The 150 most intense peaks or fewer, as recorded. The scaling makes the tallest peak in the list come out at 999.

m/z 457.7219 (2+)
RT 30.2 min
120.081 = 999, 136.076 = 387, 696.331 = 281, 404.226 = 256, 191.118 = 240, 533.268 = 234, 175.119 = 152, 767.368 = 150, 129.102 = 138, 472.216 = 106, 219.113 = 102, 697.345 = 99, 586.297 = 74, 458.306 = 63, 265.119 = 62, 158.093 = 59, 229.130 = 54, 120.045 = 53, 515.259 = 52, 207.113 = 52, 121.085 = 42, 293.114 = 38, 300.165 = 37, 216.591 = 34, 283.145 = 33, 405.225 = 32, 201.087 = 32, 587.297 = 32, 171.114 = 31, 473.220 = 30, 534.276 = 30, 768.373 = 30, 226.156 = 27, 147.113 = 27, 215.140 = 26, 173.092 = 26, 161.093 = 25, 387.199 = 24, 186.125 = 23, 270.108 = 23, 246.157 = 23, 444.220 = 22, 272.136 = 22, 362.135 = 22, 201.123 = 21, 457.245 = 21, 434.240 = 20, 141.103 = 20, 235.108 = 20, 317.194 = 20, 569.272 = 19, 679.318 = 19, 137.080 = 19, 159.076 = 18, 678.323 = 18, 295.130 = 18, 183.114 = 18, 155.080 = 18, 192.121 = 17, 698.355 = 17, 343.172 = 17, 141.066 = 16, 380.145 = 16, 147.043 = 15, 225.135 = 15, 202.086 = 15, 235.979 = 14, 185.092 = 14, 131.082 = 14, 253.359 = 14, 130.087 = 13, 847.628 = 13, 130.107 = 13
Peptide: FAYESAAR - very strong, 99%
Calculated monoisotopic mass: 913.4294 Da
Mass error: -0.1 ppm
Explained intensity: 73%
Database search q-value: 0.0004
Observed mass: 913.429 Da
Peptide ends: one end was not made by the enzyme
Residues whose order the peaks leave open: none
Ion assignments: {"120.081": "immonium F", "121.085": "immonium F 13C", "131.082": "int SA-28", "136.076": "immonium Y", "137.080": "immonium Y 13C", "141.066": "int SA-18", "158.093": "y1-17", "159.076": "int SA", "175.119": "y1", "191.118": "a2", "192.121": "a2 13C", "207.113": "int AY-28", "219.113": "b2", "229.130": "y2-17", "235.108": "int AY", "246.157": "y2", "265.119": "int YE-28", "293.114": "int YE", "300.165": "y3-17", "317.194": "y3", "362.135": "int YES-18", "380.145": "int YES", "387.199": "y4-17", "404.226": "y4", "405.225": "y4 13C", "515.259": "y5-18", "533.268": "y5", "534.276": "y5 13C", "678.323": "y6-18", "696.331": "y6", "767.368": "y7", "768.373": "y7 13C"}

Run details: Experimental condition: material: conidial surface peptides (trypsin shaving); medium: potato dextrose agar. Peptides were generated by digestion with trypsin. The mass spectrometer used for acquisition was Q Exactive HF.